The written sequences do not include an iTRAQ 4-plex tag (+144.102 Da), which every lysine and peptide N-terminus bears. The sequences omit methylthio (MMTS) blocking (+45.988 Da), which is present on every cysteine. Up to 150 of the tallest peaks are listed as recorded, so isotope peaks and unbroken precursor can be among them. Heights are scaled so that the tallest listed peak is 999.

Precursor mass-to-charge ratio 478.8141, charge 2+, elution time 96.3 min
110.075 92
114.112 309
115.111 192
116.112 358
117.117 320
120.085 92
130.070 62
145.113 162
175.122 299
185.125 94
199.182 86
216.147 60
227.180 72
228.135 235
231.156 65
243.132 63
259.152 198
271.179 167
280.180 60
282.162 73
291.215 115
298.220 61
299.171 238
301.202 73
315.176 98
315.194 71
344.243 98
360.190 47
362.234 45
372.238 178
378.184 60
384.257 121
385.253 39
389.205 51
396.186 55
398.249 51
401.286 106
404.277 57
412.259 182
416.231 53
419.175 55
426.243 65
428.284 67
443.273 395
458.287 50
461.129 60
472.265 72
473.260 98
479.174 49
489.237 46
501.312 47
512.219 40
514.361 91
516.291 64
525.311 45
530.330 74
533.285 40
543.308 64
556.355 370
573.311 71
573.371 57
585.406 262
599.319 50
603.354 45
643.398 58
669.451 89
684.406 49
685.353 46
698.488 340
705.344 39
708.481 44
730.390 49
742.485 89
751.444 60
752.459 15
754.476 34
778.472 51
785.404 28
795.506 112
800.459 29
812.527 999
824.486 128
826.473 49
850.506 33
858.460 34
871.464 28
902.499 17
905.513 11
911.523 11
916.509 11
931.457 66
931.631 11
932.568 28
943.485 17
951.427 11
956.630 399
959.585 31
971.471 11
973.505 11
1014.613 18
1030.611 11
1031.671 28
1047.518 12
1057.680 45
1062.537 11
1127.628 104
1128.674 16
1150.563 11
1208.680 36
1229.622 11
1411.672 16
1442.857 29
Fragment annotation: y1+ +R = 175.122 | y3+ +LL = 401.286 | y4+ +L = 514.361 | y5+ +A = 585.406 | y6+ +L = 698.488 | b1+ +N = 259.152 | b2+ +L = 372.238 | b3+ +A = 443.273 | b4+ +L = 556.355 | b5+ +L = 669.451 | y2-NH3+ = 271.179 | y3-NH3+ = 384.257 | b3-NH3+ = 426.243 | a1+ = 231.156 | a2+ = 344.243 | prec+ = 956.630 | reporter = 114.112 | reporter = 115.111 | reporter = 116.112 | reporter = 117.117
First choice: NLALLLR (99%)
Chemical formula: C41[13C]3H81N12[15N]O10 | Monoisotopic mass: 955.6300 Da | Mass error: -17.1 ppm | Matched intensity: 42% | Bonds covered: 6 of 6 | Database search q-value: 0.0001 | Species: Acidithiobacillus ferrooxidans | Observed mass: 955.614 Da

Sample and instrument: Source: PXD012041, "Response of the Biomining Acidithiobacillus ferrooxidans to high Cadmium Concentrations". Source species: Acidithiobacillus ferrooxidans ATCC 53993. The sample: strain: ATCC 53993; material: cells; itraq mix: control (114), adapted to 100 mM CdSO4 (115), 60 min shock in 75 mM CdSO4 (116). enzyme=trypsin. Analysis was carried out on TripleTOF 5600.